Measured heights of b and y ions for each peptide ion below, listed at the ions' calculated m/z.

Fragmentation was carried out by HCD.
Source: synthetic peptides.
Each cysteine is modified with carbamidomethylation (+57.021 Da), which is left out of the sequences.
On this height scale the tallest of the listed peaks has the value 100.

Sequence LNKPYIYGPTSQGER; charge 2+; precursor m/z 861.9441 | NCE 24
228.134|14% b_2+
356.229|14% b_3+
616.345|5% b_5+
684.333|14% y_12++
729.429|19% b_6+
748.381|43% y_13++
774.374|5% y_7+
805.402|5% y_14++
831.396|33% y_8+
892.493|14% b_7+
994.459|33% y_9+
1107.543|10% y_10+
1270.606|5% y_11+
1367.659|100% y_12+

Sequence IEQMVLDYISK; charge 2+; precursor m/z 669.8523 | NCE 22
147.113|15% y_1+
234.145|20% y_2+
243.134|75% b_2+
347.229|10% y_3+
371.193|61% b_3+
502.233|22% b_4+
510.292|16% y_4+
548.789|94% y_9++
601.301|36% b_5+
613.310|20% y_10++
625.319|44% y_5+
714.385|12% b_6+
738.403|92% y_6+
829.412|3% b_7+
837.472|70% y_7+
968.512|82% y_8+
992.476|8% b_8+
1096.571|100% y_9+
1105.560|7% b_9+
1225.613|17% y_10+

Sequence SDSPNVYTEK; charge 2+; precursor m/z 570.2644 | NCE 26
147.113|9% y_1+
203.066|66% b_2+
276.155|7% y_2+
290.098|28% b_3+
377.203|17% y_3+
425.719|100% y_7++
469.235|92% y_8++
526.748|1% y_9++
540.266|42% y_4+
600.262|6% b_6+
639.335|17% y_5+
753.378|20% y_6+
763.326|2% b_7+
850.430|94% y_7+
937.463|55% y_8+
993.416|1% b_9+
1052.490|5% y_9+

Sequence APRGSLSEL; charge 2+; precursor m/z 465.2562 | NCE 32
132.102|68% y_1+
261.145|4% y_2+
291.672|2% b_6++
325.198|5% b_3+
335.188|5% b_7++
348.177|2% y_3+
382.220|1% b_4+
399.709|4% b_8++
469.252|12% b_5+
582.336|55% b_6+
669.368|72% b_7+
761.415|2% y_7+
798.410|100% b_8+
858.468|2% y_8+

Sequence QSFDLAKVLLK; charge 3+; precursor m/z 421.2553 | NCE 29
147.113|53% y_1+
216.098|2% b_2+
236.678|1% y_4++
260.197|28% y_2+
300.726|13% y_5++
336.244|27% y_6++
373.281|27% y_3+
392.786|60% y_7++
450.300|100% y_8++
472.349|41% y_4+
523.834|71% y_9++
567.350|33% y_10++
600.444|38% y_5+
662.314|3% b_6+
671.481|52% y_6+
784.565|13% y_7+
899.592|16% y_8+